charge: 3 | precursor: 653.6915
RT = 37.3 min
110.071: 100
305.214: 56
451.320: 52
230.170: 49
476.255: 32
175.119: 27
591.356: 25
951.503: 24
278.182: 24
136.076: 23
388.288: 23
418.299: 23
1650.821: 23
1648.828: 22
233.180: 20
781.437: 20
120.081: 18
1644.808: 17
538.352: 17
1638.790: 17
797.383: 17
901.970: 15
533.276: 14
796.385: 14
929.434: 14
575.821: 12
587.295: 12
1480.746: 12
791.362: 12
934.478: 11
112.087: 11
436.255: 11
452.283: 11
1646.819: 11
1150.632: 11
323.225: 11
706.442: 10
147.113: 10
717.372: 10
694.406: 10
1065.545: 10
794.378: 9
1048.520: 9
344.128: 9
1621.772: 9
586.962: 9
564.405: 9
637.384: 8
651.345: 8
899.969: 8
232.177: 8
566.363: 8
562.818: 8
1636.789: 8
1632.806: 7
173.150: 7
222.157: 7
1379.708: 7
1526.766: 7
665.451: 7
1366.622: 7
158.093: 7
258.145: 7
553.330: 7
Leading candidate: (+304.21)-FRPMDNLSGGEK(+304.21)
Confidence: 99%
Runners-up: none found
Intensity explained: 32%
Backbone bonds with an ion: 8 of 11
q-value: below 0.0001
Protein's organism: Homo sapiens
Residues the ladder does not order: R2-D5
Peaks accounted for:
110.071: 100 [?]
305.214: 56 [whole tag]
451.320: 52 [y1]
230.170: 49 [?]
476.255: 32 [b5 2+]
175.119: 27 [?]
591.356: 25 [b2-NH3]
951.503: 24 [b5]
278.182: 24 [?]
136.076: 23 [?]
388.288: 23 [?]
418.299: 23 [?]
1650.821: 23 [?]
1648.828: 22 [?]
233.180: 20 [?]
781.437: 20 [y5]
120.081: 18 [imm. F]
1644.808: 17 [?]
538.352: 17 [?]
1638.790: 17 [?]
797.383: 17 [?]
901.970: 15 [?]
533.276: 14 [b6 2+]
796.385: 14 [?]
929.434: 14 [?]
575.821: 12 [?]
587.295: 12 [?]
1480.746: 12 [?]
791.362: 12 [?]
934.478: 11 [b5-NH3]
112.087: 11 [imm. R-NH3]
436.255: 11 [?]
452.283: 11 [b1]
1646.819: 11 [?]
1150.632: 11 [?]
323.225: 11 [?]
706.442: 10 [?]
147.113: 10 [?]
717.372: 10 [?]
694.406: 10 [y4]
1065.545: 10 [b6]
794.378: 9 [?]
1048.520: 9 [b6-NH3]
344.128: 9 [int PMD]
1621.772: 9 [?]
586.962: 9 [?]
564.405: 9 [?]
637.384: 8 [y3]
651.345: 8 [?]
899.969: 8 [?]
232.177: 8 [?]
566.363: 8 [?]
562.818: 8 [?]
1636.789: 8 [?]
1632.806: 7 [?]
173.150: 7 [?]
222.157: 7 [?]
1379.708: 7 [b10]
1526.766: 7 [?]
665.451: 7 [?]
1366.622: 7 [?]
158.093: 7 [?]
258.145: 7 [int LSG]
553.330: 7 [?]

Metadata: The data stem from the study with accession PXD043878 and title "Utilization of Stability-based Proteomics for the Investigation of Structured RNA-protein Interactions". Source organism: Homo sapiens. Conditions of this sample: strain: LNCaP; material: nuclear lysate. The peptides result from digestion with trypsin. Mass spectrometer Orbitrap Exploris 480, fragmentation HCD.